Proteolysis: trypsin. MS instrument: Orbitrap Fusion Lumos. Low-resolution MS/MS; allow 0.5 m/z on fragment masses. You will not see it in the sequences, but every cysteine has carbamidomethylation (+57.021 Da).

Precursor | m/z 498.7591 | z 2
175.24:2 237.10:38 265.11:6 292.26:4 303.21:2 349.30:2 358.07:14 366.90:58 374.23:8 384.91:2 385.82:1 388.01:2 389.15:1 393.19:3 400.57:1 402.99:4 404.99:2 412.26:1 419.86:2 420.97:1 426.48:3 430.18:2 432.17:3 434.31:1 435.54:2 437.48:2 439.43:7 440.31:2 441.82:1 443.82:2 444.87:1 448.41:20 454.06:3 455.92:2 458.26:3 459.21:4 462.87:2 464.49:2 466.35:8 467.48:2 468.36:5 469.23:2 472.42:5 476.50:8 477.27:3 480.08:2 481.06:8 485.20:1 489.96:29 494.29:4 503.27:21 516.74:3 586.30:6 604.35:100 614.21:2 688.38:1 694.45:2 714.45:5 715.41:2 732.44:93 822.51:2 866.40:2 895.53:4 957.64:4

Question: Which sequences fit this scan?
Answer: TYKTEAQR
Match confidence: 0.99
Could also be: -

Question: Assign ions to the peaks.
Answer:
- 604.35: y5
- 732.44: y6
- 366.90: y6++
- 237.10: a2
- 489.96: precursor-H2O++
- 503.27: y4
- 448.41: y7++
- 374.23: y3
- 466.35: a4
- 586.30: y5-H2O
- 265.11: b2
- 714.45: y6-H2O
- 895.53: y7
- 494.29: b4
- 393.19: b3
- 175.24: y1